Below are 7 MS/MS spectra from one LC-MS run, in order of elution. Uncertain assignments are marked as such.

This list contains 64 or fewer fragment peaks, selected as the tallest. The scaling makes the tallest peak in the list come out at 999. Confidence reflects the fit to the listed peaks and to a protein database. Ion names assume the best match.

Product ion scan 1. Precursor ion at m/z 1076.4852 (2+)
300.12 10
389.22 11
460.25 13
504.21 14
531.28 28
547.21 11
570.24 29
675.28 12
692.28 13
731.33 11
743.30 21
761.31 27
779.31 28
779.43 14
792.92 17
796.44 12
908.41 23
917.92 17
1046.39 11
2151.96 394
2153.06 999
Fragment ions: 389.22 = y(3), 460.25 = y(4), 531.28 = y(5), 917.92 = y(17)^2, 504.21 = b(4), 692.28 = b(6), 779.31 = b(7), 300.12 = b(3)-H2O, 761.31 = b(7)-H2O, 2151.96 = precursor
Proposed peptide: SETWSTSPAEAM[Oxidation]QQAAAQNK (fairly high, 85%)
Modifications: oxidation on M12; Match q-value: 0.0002; Specificity: one end was not made by the enzyme; Residues whose order the peaks leave open: S1-T3, S5-T6, P8-A15, Q18-K20

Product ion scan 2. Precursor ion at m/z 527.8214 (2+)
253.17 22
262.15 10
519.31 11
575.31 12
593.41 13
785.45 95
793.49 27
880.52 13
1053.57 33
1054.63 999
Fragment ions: 262.15 = y(2), 575.31 = y(5), 785.45 = y(7), 593.41 = b(5), 793.49 = b(7), 880.52 = b(8), 253.17 = b(2)-NH3, 519.31 = precursor-NH3^2, 1054.63 = precursor
Proposed peptide: LRPLIAESR (high, 99%)
Modifications: none; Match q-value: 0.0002; Specificity: one end was not made by the enzyme; Residues whose order the peaks leave open: L1-R2, P3-L4, A6-E7

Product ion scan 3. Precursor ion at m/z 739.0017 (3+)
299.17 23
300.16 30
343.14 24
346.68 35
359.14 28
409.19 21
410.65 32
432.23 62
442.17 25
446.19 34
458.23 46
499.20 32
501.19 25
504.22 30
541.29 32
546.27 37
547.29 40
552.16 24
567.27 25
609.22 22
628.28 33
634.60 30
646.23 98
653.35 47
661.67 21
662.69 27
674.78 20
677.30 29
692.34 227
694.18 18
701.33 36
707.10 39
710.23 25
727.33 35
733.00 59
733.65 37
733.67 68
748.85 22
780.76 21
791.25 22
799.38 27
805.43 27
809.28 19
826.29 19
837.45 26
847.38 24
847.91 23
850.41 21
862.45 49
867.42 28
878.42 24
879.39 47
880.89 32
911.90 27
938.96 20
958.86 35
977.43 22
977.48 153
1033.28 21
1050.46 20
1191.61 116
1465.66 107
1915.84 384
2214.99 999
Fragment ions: 458.23 = y(4), 692.34 = y(6), 346.68 = y(6)^2, 805.43 = y(7), 862.45 = y(8), 977.48 = y(9), 1191.61 = y(11), 878.42 = y(16)^2, 1915.84 = y(17), 300.16 = b(3), 879.39 = b(16)^2, 442.17 = b(4)-H2O, 499.20 = b(5)-H2O, 646.23 = b(6)-H2O, 733.00 = precursor-H2O^3, 2214.99 = precursor
Proposed peptide: EGIC[Carbamidomethyl]GM[Oxidation]C[Carbamidomethyl]SLTIN[Deamidated]GIPHGPER (fairly high, 90%)
Modifications: carbamidomethylation on C4, oxidation on M6, carbamidomethylation on C7 and deamidation on N12; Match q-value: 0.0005; Residues whose order the peaks leave open: E1-I3, G5-L9, T10-I11, P15-H16, G17-R20

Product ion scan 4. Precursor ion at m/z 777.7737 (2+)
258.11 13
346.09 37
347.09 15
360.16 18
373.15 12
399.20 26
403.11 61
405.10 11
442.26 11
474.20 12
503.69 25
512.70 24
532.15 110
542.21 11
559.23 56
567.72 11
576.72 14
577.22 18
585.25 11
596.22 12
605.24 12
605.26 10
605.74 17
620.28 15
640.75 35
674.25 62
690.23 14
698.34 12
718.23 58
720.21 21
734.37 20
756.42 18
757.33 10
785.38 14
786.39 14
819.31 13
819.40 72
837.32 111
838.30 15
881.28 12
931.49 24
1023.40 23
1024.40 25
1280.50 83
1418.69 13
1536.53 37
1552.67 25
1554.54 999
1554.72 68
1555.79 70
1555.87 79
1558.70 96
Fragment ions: 399.20 = y(3), 559.23 = y(4), 674.25 = y(5), 837.32 = y(6), 1023.40 = y(7), 576.72 = y(8)^2, 605.24 = y(9)^2, 1280.50 = y(10), 640.75 = y(10)^2, 346.09 = b(3), 403.11 = b(4), 532.15 = b(5), 718.23 = b(6), 881.28 = b(7), 542.21 = y(4)-NH3, 819.31 = y(6)-H2O, 503.69 = y(7)-NH3^2, 567.72 = y(8)-H2O^2, 596.22 = y(9)-H2O^2, 1554.54 = precursor, 258.11 = int AGE, 605.74 = y(9)^2 M+1, 1024.40 = y(7) M+1
Proposed peptide: C[Pyro-carbamidomethyl]MAGEWYDC[Carbamidomethyl]HDK (medium, 75%)

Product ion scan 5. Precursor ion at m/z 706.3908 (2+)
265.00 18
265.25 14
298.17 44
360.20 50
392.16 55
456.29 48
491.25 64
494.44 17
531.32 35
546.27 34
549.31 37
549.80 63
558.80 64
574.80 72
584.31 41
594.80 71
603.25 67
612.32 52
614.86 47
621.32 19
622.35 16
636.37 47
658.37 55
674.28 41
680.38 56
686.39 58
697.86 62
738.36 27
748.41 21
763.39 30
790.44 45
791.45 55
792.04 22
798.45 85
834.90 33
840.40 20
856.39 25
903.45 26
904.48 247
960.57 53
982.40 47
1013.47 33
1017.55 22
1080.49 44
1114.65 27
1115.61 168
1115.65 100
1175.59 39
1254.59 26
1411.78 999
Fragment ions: 531.32 = y(5), 790.44 = y(8), 904.48 = y(9), 1017.55 = y(10), 298.17 = b(3), 622.35 = b(6), 549.31 = y(11)-NH3^2, 763.39 = b(8)-NH3, 1411.78 = precursor
Proposed peptide: PSLPLNGTTVIGSR (medium, 70%)

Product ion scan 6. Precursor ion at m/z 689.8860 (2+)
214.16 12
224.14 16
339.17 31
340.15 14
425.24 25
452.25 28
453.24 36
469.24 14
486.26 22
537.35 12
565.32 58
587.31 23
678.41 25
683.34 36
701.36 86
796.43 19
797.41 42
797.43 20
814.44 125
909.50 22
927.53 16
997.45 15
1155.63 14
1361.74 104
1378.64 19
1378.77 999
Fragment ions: 486.26 = y(4), 587.31 = y(5), 701.36 = y(6), 814.44 = y(7), 927.53 = y(8), 339.17 = b(3), 452.25 = b(4), 565.32 = b(5), 678.41 = b(6), 469.24 = y(4)-NH3, 683.34 = y(6)-H2O, 796.43 = y(7)-H2O, 797.41 = y(7)-NH3, 909.50 = y(8)-H2O, 224.14 = b(2)-H2O, 214.16 = a(2), 1378.77 = precursor, 797.43 = y(7)-H2O M+1
Proposed peptide: QID[Dehydrated]LIINTPVDR (very low, 35%)

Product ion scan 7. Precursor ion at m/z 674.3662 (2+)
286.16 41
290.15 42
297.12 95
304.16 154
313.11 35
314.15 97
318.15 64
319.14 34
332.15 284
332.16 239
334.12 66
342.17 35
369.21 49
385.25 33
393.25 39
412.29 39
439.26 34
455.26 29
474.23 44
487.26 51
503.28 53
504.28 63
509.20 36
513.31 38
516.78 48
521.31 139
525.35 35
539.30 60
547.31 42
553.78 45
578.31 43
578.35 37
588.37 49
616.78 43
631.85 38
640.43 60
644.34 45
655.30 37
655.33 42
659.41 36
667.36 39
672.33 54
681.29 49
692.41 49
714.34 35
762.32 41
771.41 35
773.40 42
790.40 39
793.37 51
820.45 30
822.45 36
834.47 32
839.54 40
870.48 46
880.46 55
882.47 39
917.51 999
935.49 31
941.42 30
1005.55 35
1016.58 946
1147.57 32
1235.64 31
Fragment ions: 393.25 = y(3), 521.31 = y(4), 820.45 = y(7), 917.51 = y(8), 1016.58 = y(9), 332.16 = b(2), 504.28 = y(4)-NH3, 314.15 = b(2)-H2O, 304.16 = a(2), 318.15 = int W[Dioxidation]V, 439.26 = int VPEL, 672.33 = int PELGQF
Proposed peptide: IW[Dioxidation]VPELGQFVK (fairly high, 85%)
Modifications: dioxidation on W2; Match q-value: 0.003; Residues whose order the peaks leave open: I1-W2, E5-G7, F9-K11

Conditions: Taxon: Akkermansia muciniphila ATCC BAA-835. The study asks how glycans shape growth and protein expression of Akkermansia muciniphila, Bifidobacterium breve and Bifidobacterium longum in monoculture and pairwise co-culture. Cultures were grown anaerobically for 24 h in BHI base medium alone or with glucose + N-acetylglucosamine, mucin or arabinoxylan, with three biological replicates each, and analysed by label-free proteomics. Cell pellets lysed in 8 M urea, reduced, FASP alkylation and trypsin digestion, C18 ZipTip desalting; nanoElute C18 (25 cm Aurora) separation on a timsTOF Pro in positive DDA-PASEF mode; spectral counting (NSAF) quantification. Sample conditions: strain: ATCC BAA-835; treatment: monoculture; medium: BHI base medium; material: cell pellet; time: 24 h. Enzymatic digestion was performed using trypsin. Data were collected on timsTOF Pro.